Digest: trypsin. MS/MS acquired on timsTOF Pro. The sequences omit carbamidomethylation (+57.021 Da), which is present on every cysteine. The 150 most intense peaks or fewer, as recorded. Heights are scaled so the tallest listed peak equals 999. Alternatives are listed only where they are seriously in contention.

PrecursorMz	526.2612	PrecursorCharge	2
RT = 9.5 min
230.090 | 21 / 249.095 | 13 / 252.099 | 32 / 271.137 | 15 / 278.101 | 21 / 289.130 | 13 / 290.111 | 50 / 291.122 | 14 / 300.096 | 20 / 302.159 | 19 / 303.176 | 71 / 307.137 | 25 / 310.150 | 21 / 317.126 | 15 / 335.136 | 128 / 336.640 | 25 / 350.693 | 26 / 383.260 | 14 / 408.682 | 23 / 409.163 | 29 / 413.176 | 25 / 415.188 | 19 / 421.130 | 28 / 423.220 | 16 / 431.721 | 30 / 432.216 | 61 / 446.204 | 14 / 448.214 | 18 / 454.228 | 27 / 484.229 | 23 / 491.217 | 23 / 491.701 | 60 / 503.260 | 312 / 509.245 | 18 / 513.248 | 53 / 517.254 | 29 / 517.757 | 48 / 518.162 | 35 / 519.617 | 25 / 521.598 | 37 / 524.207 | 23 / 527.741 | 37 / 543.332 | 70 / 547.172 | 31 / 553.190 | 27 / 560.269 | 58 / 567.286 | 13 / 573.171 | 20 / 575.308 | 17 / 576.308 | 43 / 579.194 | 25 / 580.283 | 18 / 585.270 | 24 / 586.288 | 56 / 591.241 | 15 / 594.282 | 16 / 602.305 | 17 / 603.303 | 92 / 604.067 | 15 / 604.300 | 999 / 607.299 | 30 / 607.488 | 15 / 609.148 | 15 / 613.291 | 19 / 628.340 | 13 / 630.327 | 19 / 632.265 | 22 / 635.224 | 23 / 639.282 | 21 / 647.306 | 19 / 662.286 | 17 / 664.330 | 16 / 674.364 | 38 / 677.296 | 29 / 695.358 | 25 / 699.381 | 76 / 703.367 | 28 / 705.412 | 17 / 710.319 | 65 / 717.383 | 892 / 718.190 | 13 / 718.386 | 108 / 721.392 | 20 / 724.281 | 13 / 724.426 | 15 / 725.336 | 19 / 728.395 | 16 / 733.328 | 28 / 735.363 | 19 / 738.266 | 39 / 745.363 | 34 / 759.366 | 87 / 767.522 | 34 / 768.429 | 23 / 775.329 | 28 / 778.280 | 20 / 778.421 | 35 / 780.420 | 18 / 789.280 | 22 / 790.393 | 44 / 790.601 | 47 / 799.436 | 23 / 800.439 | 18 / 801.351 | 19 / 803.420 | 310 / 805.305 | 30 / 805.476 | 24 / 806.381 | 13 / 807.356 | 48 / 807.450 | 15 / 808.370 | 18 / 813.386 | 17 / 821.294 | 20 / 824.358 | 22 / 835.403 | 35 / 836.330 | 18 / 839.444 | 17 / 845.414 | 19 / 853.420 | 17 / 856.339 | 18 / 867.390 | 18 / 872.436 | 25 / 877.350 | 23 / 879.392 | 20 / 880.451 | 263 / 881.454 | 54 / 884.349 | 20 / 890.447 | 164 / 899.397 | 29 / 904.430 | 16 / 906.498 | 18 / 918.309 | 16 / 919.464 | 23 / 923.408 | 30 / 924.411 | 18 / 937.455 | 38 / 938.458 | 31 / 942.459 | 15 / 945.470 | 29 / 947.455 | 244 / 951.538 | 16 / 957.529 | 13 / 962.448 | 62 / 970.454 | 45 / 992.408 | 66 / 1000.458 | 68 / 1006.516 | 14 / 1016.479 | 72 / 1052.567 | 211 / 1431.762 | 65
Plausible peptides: {"NGYLTAEQR": "confident"}
Modifications: none; Elemental formula: C44H70N14O16; Calculated mass: 1050.5094 Da; Share of listed intensity explained: 43%; Cleavages seen: 7 of 8; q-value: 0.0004; Residues the ladder does not order: Q8-R9
Interpreted peaks: y2 303.176, a3 307.137, b3-H2O 317.126, b3 335.136, y3-NH3 415.188, y7-H2O²⁺ 431.721, y3 432.216, b4 448.214, y4 503.260, precursor-H2O²⁺ 517.254, precursor-NH3²⁺ 517.757, y5-H2O 586.288, y5 604.300, y6-H2O 699.381, y6 717.383, y6 13C 718.386, y7 880.451, y7 13C 881.454, y8-H2O 919.464, y8 937.455, y8 13C 938.458